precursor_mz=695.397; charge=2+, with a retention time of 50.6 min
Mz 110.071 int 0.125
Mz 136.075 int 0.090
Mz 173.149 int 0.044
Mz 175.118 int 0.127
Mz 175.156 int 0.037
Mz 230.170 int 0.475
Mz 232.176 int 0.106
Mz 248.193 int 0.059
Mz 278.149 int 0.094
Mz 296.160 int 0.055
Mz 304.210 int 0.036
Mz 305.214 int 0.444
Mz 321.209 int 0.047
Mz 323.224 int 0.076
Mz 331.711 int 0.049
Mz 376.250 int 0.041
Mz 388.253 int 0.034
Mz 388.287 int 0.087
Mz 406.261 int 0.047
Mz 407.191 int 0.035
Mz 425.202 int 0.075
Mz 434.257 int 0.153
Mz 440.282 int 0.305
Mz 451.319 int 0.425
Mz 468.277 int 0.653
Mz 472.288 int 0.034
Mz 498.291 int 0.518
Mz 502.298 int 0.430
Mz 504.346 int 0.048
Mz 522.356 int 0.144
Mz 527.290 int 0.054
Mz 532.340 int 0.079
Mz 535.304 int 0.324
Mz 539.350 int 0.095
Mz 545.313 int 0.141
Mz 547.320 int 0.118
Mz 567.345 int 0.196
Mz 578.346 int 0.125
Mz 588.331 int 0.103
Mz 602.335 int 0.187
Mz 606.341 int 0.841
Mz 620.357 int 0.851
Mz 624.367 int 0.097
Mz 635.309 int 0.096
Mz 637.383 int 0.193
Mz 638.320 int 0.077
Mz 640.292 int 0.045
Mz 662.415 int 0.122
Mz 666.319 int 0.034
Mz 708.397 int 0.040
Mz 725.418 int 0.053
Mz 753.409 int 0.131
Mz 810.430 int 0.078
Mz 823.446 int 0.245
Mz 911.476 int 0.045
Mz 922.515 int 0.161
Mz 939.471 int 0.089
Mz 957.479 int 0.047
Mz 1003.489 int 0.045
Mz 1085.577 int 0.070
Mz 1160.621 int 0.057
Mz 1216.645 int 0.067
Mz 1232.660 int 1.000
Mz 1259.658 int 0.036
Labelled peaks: immonium Y 136.075, tag ion 305.214, a1+ 440.282, y1+ 451.319, b1+ 468.277, a2+ 539.350, b2+ 567.345, y3-NH3+ 620.357, b3+ 624.367, y3+ 637.383, a4+ 725.418, b4+ 753.409, b5+ 810.430, y5+ 823.446, a6+ 911.476, y6+ 922.515, b6+ 939.471
Proposed peptide: [+304.2071]-YVGEGEK[+304.2071] (almost certain, 99%)
PTMs: a TMTpro tag on the N-terminus and a TMTpro tag on K7
Calculated mass: 1388.7797 Da
Cleavages seen: 6 of 6
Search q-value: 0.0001
Order not fixed by the main ion series: none

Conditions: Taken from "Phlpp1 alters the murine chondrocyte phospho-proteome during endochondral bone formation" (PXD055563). Species of origin: Mus musculus. Experimental condition: material: chondrocytes; extract: total protein (unenriched); fraction: 12. Peptides were generated by digestion with trypsin. Instrument | Orbitrap Fusion Lumos.